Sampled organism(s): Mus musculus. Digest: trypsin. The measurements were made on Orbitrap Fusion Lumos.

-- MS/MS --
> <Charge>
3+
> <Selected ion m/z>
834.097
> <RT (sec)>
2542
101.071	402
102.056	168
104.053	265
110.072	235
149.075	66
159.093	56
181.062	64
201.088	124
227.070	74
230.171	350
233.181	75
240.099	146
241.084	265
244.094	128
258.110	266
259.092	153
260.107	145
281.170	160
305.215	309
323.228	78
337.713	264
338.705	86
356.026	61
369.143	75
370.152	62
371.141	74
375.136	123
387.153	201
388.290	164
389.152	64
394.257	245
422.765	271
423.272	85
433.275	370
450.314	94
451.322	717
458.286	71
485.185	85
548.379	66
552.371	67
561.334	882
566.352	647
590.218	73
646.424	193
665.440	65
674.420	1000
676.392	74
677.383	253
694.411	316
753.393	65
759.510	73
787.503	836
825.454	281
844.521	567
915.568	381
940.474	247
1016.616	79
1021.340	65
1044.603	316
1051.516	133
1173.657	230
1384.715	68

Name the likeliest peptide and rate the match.
(+304.21)-QQLLGAEEQMQDMQDK(+304.21), probability 0.99

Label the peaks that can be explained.
451.32	y1
566.35	y2
694.41	y3
825.45	y4
940.47	y5
433.28	b1
561.33	b2
674.42	b3
787.50	b4
844.52	b5
915.57	b6
1044.60	b7
1173.66	b8
676.39	y3-H2O
677.38	y3-NH3
338.71	y3-H2O^2
1051.52	y6-NH3
646.42	a3
759.51	a4
1016.62	a7
201.09	int(AE)
240.10	int(EQ-H2O)
241.08	int(EE-H2O)
244.09	int(QD)
258.11	int(EQ)
259.09	int(EE)
260.11	int(QM)
369.14	int(EEQ-H2O)
371.14	int(EQM-H2O)
375.14	int(MQD)
387.15	int(EEQ)
389.15	int(EQM)
101.07	immonium Q
102.06	immonium E
104.05	immonium M
305.22	tag ion

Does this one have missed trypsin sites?
Zero.

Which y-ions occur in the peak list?
y1, y2, y3, y4 and y5.